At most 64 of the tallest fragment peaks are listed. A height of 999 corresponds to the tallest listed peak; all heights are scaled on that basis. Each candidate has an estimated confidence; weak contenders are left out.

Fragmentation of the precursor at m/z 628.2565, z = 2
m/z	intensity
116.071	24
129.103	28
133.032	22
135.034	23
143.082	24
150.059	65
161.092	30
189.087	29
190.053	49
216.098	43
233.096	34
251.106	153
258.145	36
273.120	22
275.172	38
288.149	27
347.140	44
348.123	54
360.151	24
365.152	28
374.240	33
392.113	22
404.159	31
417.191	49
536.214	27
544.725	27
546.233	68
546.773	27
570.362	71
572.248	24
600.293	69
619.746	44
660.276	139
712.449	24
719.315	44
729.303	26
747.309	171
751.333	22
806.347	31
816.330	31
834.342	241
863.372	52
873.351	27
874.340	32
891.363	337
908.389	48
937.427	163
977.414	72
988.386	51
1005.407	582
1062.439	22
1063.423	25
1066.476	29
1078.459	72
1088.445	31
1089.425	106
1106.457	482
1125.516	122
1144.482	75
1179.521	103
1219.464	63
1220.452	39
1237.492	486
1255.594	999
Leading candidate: RMEENSSGNTM
Posterior probability: 0.99
Theoretical neutral mass: 1254.4969 Da | Mass error: +1.2 ppm | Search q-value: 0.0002 | Protein's organism: Homo sapiens | Measured neutral mass: 1254.498 Da | Order taken from the database: R1-M2
Marked peaks: {"1005.41": "b9+", "1106.46": "b10+", "891.36": "b8+", "834.34": "b7+", "747.31": "b6+", "251.11": "y2+", "660.28": "b5+", "1089.43": "b10-NH3+", "1078.46": "a10+", "977.41": "a9+", "546.23": "b4+", "150.06": "y1+", "348.12": "y3-NH3+", "863.37": "a8+", "988.39": "b9-NH3+", "417.19": "b3+", "347.14": "y3-H2O+", "719.32": "a6+", "619.75": "prec-NH3++", "216.10": "internal-NT", "233.10": "y2-H2O+", "874.34": "b8-NH3+", "404.16": "y4-H2O+", "816.33": "b7-H2O+", "1088.45": "b10-H2O+", "806.35": "a7+", "365.15": "y3+", "873.35": "b8-H2O+", "544.73": "b10-H2O++", "288.15": "b2+", "729.30": "b6-H2O+", "360.15": "internal-SGNT", "273.12": "internal-GNT"}

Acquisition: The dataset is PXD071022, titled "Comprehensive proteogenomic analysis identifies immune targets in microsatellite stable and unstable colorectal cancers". Sample from Homo sapiens. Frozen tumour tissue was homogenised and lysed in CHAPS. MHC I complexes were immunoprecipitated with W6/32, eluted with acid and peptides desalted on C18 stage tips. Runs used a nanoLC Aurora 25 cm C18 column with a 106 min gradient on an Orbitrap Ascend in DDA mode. The sample: material: primary tumor tissue (colon); clinical group: gastrointestinal stromal tumor; extract: HLA class I peptides (W6/32 immunoprecipitation). Sample preparation did not include digestion with a protease. Source instrument: Orbitrap Ascend.